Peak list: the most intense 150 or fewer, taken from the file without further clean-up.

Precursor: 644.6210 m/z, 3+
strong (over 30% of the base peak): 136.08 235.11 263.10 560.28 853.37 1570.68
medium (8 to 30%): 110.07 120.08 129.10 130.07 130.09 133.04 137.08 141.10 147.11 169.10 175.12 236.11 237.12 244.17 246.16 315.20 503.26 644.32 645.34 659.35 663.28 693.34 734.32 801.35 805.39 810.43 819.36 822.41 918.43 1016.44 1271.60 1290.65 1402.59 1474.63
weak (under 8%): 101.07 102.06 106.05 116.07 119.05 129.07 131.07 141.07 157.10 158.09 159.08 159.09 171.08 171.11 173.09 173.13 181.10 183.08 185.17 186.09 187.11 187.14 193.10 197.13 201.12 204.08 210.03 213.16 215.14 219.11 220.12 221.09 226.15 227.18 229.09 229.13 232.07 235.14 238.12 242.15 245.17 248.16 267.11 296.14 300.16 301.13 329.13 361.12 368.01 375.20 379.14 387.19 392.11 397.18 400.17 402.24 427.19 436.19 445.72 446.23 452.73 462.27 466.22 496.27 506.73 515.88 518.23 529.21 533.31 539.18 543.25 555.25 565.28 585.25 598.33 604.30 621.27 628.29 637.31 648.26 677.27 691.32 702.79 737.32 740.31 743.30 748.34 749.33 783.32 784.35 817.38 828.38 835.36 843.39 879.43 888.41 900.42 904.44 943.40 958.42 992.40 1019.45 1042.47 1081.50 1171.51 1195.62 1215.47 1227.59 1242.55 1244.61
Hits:
1) DFVPAC(cam)AEVDHSAEQEK	0.99
Modifications: carbamidomethylation on C6
Molecular formula: C81H122N22O31S
Share of listed intensity explained: 30%
Measured neutral mass: 1930.841 Da
Order not fixed by the main ion series: D1-F2, A13-E16
Peak identities:
y1 147.11
y5 604.30
y6 691.32
y7 828.38
y8 943.40
y9 1042.47
y10 1171.51
y11 1242.55
y12 1402.59
y13^2+ 737.32
y14 1570.68
y15^2+ 835.36
b2 263.10
b11^2+ 621.27
y1-H2O 129.10
y1-NH3 130.09
y3-NH3 387.19
a2 235.11
int. HSA 296.14
int. AEV 300.16
int. PAC(cam) 329.13
int. C(cam)AE 361.12
int. PAC(cam)A 400.17
int. PAC(cam)AE 529.21
imm(Q) 101.07
imm(E) 102.06
imm(H) 110.07
imm(F) 120.08
imm(C(cam)) 133.04
a2 iso1 236.11

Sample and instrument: The sample was prepared from Trypanosoma brucei. Recorded for this sample: material: cells; time: bloodstream form. Peptides were generated by digestion with trypsin. The experiment used Q Exactive as its mass spectrometer. The peak lists were processed by MaxQuant, which moves fragments of known charge to their 1+ m/z.